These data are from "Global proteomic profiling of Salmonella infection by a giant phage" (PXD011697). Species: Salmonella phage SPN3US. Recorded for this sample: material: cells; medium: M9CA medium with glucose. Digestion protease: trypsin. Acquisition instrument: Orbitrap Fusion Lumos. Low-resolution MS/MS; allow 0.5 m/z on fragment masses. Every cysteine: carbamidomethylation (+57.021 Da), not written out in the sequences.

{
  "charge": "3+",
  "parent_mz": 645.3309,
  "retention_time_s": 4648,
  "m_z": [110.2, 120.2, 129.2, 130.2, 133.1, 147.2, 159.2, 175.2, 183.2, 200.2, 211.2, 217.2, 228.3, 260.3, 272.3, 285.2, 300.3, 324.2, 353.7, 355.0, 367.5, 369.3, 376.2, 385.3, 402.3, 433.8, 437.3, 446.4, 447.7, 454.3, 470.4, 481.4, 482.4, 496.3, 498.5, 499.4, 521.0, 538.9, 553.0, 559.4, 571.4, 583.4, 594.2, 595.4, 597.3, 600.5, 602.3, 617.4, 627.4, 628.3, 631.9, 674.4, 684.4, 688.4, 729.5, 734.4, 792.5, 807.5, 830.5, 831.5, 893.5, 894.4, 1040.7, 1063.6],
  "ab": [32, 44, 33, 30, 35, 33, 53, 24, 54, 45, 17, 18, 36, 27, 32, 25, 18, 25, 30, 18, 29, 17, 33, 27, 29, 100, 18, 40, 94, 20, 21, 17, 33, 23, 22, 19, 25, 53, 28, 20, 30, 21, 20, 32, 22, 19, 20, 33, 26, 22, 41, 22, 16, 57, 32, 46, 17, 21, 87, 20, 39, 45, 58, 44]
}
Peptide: N(+0.98)AHICHCPITGLIWIK (0.95)
Molecular formula: C87H136N24O22S2
Calculated mass: 1932.9702 Da
Matched intensity: 42%
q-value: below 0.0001
Precursor neutral mass: 1932.971 Da
Matched peaks:
y1+ 147.2
y2+ 260.3
y3+ 446.4
y4+ 559.4
y6+ 729.5
y7+ 830.5
y9+ 1040.7
y9++ 521.0
y14+++ 583.4
b3+ 324.2
b4+ 437.3
b5+ 597.3
b6+ 734.4
b7+ 894.4
b7++ 447.7
b8++ 496.3
b9++ 553.0
b11++ 631.9
b12++ 688.4
y1-H2O+ 129.2
immonium H 110.2
immonium W 159.2
y7+ 13C 831.5